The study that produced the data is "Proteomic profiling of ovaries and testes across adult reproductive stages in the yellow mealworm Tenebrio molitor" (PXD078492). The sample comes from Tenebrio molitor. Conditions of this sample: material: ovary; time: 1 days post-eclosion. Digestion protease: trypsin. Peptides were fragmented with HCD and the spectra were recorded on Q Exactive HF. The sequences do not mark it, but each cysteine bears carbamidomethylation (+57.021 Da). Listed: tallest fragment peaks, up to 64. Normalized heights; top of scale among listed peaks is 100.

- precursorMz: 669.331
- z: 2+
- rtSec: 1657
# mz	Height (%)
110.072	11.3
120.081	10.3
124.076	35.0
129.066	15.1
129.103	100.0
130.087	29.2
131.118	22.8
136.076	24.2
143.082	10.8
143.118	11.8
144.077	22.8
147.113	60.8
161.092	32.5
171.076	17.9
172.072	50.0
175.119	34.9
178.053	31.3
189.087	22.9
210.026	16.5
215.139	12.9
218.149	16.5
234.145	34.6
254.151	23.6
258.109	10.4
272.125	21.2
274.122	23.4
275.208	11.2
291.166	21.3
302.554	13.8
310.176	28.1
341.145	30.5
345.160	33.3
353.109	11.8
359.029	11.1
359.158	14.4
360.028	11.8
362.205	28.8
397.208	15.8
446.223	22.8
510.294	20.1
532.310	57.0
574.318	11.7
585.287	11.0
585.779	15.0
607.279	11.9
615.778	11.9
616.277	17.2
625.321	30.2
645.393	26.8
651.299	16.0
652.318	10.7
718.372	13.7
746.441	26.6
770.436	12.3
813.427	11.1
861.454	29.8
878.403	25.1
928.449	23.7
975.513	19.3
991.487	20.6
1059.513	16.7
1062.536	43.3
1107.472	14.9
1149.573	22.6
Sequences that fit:
* TSSSNDTIGLAGSK, 99%
Molecular formula: C53H92N16O24 | Monoisotopic mass: 1336.6470 Da | Protein match: Microtubule-associated protein Jupiter (GEV33_002597, A0A8J6LEQ0) | Location: 166-179 | Organism: Tenebrio molitor | Measured neutral mass: 1336.647 Da | Order taken from the database: T1-S2, N5-D6, G9-L10
Fragment matches:
147.113	y1+
234.145	y2+
291.166	y3+
362.205	y4+
532.310	y6+
645.393	y7+
746.441	y8+
975.513	y10+
1062.536	y11+
1149.573	y12+
189.087	b2+
129.103	y1-H2O+
130.087	y1-NH3+
171.076	b2-H2O+
258.109	b3-H2O+
161.092	a2+